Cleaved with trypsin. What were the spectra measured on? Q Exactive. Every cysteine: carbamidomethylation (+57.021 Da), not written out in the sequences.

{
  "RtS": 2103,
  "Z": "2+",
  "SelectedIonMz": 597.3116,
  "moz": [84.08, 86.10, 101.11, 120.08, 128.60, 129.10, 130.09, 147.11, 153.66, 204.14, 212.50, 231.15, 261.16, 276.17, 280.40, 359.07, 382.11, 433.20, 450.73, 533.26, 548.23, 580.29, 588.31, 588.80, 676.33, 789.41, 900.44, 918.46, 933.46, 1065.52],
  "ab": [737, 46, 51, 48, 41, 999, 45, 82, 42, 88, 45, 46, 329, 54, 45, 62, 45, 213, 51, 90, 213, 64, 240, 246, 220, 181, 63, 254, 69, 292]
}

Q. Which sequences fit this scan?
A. {"KFELKDGN(+0.98)GGK": 0.98}

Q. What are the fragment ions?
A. 147.11 y1, 204.14 y2, 261.16 y3, 433.20 y5, 548.23 y6, 676.33 y7, 789.41 y8, 918.46 y9, 1065.52 y10, 533.26 y10++, 276.17 b2, 933.46 b8, 129.10 y1-H2O, 130.09 y1-NH3, 900.44 y9-H2O, 450.73 y9-H2O++, 101.11 a1, 588.31 prec-H2O++, 588.80 prec-NH3++, 84.08 imm. K-NH3, 86.10 imm. L/I, 120.08 imm. F

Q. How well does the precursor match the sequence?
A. Error in ppm: -0.1 (calculated m/z 597.3117).